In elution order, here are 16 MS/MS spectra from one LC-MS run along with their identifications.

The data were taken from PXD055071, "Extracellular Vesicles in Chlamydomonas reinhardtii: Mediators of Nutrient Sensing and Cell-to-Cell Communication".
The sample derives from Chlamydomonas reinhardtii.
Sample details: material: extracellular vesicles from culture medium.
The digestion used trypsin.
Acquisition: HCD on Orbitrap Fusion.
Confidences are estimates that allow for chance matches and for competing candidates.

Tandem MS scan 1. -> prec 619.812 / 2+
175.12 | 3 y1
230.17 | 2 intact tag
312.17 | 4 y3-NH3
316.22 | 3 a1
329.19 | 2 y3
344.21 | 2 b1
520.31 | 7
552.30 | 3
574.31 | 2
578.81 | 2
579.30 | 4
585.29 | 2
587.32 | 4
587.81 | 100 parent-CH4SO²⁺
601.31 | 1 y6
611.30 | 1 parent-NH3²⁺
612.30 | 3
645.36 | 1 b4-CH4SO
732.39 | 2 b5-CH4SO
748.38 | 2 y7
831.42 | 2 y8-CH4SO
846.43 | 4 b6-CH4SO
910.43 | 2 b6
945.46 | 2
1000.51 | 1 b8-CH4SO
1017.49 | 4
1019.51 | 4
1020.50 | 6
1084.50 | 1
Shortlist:
1. (tmt)-NM(ox)FASNPGR (prob. 90%)
Molecular formula: C49[13C]4H84N15[15N]O16S

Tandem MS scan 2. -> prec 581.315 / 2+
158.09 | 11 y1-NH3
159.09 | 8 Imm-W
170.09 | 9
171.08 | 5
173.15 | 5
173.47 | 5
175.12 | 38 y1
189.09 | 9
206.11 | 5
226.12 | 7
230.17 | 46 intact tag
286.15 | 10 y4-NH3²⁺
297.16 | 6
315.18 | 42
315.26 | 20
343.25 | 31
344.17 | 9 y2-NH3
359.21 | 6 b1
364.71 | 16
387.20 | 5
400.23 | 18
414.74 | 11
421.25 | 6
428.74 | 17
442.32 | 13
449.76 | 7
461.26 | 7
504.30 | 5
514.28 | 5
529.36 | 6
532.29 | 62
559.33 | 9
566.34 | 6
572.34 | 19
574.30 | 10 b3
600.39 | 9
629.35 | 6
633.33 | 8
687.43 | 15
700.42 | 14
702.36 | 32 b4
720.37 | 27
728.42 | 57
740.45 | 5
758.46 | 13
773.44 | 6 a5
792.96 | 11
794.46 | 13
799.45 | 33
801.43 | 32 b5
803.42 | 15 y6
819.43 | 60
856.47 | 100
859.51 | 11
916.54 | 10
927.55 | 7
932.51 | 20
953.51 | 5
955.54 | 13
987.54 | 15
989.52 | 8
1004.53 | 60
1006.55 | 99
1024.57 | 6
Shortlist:
1. (tmt)-ESQQVWR (prob. 90%)
Molecular formula: C48[13C]4H81N14[15N]O15
Probable second peptide in the scan: (tmt)-IVSASATGAR (2+, m/z 581.35): b2 442.32, b3 529.36, b4 600.39, y7 633.33, b5 687.43, y8 720.37, b6 758.46, y9 819.43, b7 859.51, b8 916.54

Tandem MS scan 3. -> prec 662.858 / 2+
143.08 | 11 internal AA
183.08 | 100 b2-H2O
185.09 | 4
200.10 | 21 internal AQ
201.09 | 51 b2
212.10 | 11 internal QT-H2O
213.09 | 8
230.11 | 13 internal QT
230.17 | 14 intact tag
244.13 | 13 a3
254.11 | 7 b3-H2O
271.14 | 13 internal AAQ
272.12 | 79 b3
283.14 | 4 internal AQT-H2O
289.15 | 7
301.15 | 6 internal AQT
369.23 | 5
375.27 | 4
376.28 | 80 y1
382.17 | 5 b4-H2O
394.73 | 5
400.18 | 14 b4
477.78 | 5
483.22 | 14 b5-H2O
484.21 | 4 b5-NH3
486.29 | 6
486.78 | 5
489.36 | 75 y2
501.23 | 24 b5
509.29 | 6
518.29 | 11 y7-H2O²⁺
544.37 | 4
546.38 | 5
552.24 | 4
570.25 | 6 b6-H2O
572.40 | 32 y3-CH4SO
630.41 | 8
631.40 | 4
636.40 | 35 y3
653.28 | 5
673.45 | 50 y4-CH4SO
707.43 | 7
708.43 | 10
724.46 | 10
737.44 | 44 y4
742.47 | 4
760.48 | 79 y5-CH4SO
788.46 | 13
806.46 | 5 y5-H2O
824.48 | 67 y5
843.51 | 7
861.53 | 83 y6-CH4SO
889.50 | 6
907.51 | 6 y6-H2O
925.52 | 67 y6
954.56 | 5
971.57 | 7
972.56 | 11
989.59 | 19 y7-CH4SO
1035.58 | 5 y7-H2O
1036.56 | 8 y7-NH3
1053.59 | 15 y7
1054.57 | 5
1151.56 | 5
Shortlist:
1. (ac)-SAAQTSTM(ox)LK(tmt) (prob. 90%)
Molecular formula: C52[13C]4H98N13[15N]O20S

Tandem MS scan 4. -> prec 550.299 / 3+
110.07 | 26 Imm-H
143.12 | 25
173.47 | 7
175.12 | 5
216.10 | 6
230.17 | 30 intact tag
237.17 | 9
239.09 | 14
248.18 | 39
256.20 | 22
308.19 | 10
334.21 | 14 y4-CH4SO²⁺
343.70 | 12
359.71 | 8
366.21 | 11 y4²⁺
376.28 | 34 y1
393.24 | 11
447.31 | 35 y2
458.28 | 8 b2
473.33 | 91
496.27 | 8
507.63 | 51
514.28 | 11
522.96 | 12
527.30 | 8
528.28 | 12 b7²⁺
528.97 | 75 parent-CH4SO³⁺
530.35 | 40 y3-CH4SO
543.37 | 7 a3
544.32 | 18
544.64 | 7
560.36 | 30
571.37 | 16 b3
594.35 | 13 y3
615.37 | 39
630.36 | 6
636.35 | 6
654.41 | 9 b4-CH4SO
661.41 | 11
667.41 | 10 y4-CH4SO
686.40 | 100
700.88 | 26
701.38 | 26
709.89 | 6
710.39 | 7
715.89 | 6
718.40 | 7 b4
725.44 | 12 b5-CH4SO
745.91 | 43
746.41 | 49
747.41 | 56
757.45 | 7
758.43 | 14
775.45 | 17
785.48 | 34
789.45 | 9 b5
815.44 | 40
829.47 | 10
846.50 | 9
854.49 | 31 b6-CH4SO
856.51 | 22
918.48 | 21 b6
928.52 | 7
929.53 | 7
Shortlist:
1. (tmt)-DIIM(ox)AEHM(ox)AK(tmt) (prob. 90%)
Molecular formula: C65[13C]8H123N15[15N]2O21S2

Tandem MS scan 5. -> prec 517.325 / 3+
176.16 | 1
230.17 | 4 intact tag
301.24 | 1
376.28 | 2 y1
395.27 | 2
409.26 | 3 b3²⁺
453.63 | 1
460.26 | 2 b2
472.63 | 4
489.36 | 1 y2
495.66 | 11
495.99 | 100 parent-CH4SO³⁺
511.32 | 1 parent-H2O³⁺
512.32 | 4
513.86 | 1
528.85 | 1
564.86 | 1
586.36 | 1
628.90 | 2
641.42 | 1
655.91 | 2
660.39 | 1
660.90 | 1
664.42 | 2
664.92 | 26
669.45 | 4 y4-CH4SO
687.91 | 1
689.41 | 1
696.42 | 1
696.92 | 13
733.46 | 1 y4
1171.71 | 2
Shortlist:
1. (tmt)-TEK(tmt)PM(ox)LK(tmt) (prob. 90%)
Molecular formula: C61[13C]12H127N12[15N]3O18S

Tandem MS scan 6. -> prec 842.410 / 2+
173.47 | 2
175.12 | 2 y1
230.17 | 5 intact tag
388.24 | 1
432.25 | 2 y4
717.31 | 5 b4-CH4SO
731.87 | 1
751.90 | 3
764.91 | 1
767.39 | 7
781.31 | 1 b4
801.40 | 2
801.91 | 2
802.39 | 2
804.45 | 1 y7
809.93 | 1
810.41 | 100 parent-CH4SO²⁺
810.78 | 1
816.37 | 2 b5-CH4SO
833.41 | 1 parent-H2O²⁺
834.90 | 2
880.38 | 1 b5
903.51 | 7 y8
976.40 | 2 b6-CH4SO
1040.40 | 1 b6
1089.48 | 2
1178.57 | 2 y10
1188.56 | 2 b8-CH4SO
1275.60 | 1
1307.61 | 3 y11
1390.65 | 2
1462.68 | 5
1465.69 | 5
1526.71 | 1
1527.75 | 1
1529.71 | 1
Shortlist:
1. (tmt)-M(ox)EC(cam)DVC(cam)LVSIGR (prob. 90%)
Molecular formula: C65[13C]4H119N18[15N]O23S3

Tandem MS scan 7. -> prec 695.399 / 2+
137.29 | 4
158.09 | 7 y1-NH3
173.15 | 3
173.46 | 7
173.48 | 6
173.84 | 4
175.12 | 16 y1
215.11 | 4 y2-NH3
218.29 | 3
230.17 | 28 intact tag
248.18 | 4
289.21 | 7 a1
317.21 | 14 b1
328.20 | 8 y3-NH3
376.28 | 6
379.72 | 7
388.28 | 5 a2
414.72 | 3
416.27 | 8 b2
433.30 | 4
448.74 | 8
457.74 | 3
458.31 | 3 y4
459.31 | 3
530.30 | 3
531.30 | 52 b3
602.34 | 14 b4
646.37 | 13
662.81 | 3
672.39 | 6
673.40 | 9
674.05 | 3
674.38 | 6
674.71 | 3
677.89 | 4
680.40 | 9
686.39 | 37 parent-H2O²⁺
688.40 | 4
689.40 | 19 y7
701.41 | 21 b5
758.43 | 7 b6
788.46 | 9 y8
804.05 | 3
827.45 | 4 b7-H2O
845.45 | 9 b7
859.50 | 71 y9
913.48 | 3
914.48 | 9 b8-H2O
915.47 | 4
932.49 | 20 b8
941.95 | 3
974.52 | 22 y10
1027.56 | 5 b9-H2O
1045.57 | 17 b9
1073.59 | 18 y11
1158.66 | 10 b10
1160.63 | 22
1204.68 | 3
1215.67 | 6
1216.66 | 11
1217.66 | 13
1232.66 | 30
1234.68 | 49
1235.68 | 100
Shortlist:
1. (tmt)-SVDAVGSSLLGR (prob. 99%)
Molecular formula: C56[13C]4H105N16[15N]O20

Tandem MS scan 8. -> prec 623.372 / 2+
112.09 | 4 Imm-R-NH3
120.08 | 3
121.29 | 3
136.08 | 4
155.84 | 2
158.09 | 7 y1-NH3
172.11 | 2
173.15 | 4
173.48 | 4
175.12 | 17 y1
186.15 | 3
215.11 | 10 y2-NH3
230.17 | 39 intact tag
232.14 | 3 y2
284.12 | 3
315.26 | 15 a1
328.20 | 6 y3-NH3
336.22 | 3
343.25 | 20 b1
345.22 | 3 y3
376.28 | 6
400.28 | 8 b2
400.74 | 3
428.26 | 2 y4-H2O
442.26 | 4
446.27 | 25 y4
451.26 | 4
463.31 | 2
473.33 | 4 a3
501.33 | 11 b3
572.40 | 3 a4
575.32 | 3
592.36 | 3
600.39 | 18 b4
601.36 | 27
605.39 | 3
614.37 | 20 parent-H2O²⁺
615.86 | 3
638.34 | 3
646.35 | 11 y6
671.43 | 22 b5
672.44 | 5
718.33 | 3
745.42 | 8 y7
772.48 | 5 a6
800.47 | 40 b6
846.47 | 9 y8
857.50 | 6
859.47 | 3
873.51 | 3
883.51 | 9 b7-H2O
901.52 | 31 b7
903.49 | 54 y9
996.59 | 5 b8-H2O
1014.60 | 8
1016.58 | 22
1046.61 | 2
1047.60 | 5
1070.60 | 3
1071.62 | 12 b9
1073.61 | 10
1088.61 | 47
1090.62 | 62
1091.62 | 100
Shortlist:
1. (tmt)-LGTVAETLGR (prob. 99%)
Molecular formula: C51[13C]4H97N14[15N]O17

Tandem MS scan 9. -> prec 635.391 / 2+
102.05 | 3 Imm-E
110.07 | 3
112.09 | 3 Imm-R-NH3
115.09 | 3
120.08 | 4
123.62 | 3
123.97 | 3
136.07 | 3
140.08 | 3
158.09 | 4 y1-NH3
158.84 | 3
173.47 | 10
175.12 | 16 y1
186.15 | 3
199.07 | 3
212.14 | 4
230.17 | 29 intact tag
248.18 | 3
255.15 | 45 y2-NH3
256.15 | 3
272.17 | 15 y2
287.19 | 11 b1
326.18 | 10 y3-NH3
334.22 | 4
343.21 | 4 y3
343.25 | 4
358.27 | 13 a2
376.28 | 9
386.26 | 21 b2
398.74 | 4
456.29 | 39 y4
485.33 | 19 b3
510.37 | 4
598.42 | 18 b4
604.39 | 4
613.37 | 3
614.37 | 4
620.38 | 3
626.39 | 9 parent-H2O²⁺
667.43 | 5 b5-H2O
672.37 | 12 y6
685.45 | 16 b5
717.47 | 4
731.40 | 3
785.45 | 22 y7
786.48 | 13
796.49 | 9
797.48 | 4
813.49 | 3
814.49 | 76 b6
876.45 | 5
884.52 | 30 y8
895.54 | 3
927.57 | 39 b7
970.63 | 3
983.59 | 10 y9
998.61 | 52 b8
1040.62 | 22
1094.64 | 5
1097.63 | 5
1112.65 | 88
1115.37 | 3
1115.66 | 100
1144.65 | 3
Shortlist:
1. (tmt)-GVVLSELAPR (prob. 99%)
Molecular formula: C54[13C]4H101N14[15N]O16

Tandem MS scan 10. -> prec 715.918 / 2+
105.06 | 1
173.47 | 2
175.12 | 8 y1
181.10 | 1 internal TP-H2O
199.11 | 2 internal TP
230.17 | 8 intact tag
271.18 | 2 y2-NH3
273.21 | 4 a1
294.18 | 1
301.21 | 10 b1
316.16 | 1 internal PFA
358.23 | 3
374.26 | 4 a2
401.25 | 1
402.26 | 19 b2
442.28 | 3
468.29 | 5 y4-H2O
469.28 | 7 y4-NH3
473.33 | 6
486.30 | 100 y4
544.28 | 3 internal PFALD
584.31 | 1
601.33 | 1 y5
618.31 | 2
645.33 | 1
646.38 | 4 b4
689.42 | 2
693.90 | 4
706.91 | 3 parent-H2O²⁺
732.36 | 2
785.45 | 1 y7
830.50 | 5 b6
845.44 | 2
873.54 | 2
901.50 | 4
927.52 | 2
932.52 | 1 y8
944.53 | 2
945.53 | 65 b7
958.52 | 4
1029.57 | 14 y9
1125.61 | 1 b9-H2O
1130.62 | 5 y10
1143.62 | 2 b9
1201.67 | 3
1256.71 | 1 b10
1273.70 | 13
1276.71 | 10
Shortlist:
1. (tmt)-ATPFALDPTIR (prob. 99%)
Molecular formula: C63[13C]4H108N15[15N]O18

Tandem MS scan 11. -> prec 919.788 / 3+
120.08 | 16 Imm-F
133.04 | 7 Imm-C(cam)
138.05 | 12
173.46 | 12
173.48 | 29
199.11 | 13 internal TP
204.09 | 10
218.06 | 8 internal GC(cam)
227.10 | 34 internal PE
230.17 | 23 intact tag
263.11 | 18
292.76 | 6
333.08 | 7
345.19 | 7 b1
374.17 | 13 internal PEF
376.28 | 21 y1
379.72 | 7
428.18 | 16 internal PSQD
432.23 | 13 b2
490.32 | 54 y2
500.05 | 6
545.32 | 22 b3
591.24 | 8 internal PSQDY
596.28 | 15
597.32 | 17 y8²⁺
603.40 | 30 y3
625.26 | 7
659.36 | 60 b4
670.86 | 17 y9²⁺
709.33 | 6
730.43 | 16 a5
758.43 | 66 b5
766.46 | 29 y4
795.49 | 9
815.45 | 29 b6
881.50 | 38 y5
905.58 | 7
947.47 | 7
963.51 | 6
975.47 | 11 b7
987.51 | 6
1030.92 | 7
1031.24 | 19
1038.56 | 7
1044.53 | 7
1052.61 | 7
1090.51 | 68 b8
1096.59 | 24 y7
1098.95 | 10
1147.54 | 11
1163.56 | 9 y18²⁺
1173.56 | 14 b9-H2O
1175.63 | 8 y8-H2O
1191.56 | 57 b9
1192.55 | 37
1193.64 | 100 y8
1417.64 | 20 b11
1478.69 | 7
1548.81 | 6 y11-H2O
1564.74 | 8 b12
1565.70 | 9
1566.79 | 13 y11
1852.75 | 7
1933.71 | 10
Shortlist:
1. (tmt)-DSINVGC(cam)DTPEFPSQDYINK(tmt) (prob. 99%)
Molecular formula: C114[13C]8H187N27[15N]2O41S

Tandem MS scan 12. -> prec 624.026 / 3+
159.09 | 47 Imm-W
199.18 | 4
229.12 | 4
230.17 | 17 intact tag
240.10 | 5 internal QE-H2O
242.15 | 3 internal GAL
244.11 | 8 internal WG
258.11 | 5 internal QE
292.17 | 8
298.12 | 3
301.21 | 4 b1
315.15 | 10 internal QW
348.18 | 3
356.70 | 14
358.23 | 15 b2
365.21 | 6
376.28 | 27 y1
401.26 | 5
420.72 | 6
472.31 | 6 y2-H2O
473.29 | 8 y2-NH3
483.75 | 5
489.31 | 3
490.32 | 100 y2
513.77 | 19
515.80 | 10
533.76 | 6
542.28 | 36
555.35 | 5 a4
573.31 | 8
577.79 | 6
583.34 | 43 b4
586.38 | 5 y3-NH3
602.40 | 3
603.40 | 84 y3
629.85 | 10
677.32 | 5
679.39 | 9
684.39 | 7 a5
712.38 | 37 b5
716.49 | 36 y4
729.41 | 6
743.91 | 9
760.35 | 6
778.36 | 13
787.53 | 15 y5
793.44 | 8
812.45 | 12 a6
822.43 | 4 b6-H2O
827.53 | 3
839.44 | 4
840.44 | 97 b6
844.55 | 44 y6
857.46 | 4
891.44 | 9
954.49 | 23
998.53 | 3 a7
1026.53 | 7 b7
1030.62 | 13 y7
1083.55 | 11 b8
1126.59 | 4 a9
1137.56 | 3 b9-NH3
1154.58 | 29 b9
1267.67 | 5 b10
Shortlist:
1. (tmt)-AGPQEQWGALLNK(tmt) (prob. 99%)
Molecular formula: C79[13C]8H138N20[15N]2O23

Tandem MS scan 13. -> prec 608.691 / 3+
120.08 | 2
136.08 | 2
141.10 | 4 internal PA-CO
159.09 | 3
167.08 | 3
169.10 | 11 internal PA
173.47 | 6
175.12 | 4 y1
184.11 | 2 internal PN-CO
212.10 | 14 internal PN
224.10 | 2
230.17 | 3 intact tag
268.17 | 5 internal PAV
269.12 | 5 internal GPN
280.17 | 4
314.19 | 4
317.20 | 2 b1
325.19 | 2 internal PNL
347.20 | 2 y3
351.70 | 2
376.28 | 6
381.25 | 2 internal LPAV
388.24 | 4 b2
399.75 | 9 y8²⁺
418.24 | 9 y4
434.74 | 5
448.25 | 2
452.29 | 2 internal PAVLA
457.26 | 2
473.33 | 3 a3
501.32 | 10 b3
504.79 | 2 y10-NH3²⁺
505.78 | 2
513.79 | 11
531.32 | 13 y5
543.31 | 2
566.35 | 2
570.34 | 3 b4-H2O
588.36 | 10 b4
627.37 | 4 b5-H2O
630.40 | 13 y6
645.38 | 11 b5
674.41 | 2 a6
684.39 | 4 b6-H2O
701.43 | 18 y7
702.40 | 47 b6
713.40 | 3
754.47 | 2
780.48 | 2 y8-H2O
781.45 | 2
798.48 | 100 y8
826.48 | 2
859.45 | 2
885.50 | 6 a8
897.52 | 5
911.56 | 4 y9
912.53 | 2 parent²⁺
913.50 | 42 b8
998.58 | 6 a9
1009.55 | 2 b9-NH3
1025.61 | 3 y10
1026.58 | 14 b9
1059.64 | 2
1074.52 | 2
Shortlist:
1. (tmt)-SALSGGPNLPAVLATAR (prob. 99%)
Molecular formula: C77[13C]4H139N22[15N]O24

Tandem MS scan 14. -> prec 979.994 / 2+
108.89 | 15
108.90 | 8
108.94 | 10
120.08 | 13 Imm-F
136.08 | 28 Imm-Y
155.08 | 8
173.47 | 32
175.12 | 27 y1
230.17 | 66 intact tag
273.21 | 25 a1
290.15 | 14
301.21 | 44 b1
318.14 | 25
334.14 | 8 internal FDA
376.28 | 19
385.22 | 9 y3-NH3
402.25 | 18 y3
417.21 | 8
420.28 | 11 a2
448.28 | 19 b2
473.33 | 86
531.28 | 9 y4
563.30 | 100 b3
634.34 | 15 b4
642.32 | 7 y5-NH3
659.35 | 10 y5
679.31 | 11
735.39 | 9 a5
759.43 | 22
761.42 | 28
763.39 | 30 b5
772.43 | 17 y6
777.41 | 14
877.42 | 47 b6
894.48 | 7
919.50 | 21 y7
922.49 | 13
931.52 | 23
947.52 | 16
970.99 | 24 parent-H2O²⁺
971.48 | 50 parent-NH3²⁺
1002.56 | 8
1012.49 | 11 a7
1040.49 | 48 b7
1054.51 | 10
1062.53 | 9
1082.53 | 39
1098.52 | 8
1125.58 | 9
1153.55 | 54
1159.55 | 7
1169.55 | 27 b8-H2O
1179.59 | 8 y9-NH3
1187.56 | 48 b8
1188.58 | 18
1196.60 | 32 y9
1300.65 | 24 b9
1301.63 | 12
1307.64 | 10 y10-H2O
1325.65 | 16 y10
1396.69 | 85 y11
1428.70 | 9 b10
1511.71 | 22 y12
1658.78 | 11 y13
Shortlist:
1. (tmt)-AFDAENYFIQENLR (prob. 99%)
Molecular formula: C86[13C]4H132N21[15N]O27

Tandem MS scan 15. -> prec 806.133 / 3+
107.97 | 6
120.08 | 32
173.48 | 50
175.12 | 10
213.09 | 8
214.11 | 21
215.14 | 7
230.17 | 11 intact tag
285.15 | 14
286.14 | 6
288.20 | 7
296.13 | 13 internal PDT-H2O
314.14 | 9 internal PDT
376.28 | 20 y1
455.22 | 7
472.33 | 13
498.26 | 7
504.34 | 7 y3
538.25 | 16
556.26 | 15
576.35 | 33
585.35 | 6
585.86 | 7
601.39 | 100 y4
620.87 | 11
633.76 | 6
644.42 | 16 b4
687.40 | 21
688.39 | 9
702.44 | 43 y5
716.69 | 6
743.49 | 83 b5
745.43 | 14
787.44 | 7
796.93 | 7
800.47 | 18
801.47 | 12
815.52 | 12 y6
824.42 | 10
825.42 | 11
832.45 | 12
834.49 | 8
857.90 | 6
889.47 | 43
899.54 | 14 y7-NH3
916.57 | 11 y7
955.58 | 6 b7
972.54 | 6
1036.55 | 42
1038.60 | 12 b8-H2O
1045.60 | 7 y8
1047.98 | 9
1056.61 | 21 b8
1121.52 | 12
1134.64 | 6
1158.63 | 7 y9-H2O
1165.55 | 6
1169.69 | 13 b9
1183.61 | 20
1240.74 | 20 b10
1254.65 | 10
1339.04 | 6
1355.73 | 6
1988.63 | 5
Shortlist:
1. (tmt)-LSTIVPDTLAMETLTPGAK(tmt) (prob. 99%)
Molecular formula: C102[13C]8H188N22[15N]2O33S

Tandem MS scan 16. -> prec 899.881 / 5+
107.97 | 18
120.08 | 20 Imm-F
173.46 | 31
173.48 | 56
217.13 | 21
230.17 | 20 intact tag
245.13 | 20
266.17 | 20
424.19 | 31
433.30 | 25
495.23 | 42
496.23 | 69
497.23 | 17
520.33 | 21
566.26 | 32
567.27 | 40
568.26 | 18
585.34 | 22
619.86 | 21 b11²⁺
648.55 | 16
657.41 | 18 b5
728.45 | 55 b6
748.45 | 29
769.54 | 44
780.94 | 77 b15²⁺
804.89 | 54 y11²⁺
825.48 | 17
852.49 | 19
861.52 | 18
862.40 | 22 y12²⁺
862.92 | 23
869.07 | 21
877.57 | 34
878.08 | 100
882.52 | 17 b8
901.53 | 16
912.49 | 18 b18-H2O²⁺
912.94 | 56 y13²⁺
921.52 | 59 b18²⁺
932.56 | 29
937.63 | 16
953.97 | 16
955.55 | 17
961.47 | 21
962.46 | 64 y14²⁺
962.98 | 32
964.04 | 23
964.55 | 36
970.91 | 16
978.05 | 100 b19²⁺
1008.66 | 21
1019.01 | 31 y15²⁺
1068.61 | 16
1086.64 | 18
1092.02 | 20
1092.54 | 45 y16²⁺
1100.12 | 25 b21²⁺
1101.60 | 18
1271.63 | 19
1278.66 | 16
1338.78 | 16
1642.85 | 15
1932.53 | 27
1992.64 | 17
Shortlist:
1. (tmt)-VLSGAAPGAERPPGAPPSLPFIFLVTDGC(cam)VQDEK(tmt)DIC(cam)R (prob. 90%)
Molecular formula: C194[13C]8H322N50[15N]2O59S2